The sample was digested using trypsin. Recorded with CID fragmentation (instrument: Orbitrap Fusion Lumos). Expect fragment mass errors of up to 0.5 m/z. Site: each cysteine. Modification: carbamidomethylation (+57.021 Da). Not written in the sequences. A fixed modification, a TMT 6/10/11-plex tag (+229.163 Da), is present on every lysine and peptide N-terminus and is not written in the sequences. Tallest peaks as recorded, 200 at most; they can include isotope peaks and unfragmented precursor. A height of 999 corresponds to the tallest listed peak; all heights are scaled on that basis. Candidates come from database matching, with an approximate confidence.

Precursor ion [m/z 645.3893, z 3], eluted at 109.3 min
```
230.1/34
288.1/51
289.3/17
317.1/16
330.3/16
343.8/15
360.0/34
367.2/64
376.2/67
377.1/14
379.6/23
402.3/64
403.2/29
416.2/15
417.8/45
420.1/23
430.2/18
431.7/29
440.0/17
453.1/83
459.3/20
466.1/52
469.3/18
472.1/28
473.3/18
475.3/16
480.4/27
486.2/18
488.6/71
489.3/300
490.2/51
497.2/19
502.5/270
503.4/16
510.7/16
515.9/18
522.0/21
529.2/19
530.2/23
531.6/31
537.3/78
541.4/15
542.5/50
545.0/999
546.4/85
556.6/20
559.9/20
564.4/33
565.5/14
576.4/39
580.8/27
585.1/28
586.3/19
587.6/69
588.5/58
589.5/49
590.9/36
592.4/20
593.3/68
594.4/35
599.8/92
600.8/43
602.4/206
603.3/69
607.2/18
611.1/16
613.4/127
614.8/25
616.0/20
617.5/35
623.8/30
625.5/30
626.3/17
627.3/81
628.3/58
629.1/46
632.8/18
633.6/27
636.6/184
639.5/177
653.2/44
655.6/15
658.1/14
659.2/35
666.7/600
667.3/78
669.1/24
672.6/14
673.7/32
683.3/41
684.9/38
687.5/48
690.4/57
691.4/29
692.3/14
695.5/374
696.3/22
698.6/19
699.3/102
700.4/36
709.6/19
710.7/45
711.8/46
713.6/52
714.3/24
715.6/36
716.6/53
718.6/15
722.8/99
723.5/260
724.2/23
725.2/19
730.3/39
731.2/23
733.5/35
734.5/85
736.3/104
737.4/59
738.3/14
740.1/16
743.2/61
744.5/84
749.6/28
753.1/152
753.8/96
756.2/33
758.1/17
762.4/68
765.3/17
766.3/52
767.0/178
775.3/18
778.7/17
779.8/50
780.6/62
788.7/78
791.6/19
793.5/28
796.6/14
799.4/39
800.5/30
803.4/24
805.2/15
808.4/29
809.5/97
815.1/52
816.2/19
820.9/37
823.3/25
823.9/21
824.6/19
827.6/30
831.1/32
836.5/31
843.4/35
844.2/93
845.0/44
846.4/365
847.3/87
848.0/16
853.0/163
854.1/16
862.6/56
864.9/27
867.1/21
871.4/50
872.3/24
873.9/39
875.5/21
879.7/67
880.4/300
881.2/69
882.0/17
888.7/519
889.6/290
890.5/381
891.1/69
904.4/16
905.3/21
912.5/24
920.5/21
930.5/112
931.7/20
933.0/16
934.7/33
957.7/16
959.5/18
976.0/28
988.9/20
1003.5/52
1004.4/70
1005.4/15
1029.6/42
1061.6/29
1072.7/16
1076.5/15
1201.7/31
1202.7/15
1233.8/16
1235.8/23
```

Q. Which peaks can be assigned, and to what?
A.
y1+ +K 376.2
y2+ +K 733.5
y3+ +E 862.6
y5++ +LL 545.0
y6++ +D 602.4
y7++ +W 695.5
y8++ +D 753.1
y8+++ 502.5
y9++ +I 809.5
b5+ 846.4
b8+ +LLE 1201.7
precursor-H2O+++ 639.5
y1+ isotope 377.1
b5+ isotope 847.3
b8+ isotope 1202.7

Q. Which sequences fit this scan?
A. SIDWDLLEKK
Conf.: 99%
Next best: none close

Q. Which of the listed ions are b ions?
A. b5 and b8.

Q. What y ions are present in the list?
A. y1, y2, y3, y5, y6, y7, y8 and y9.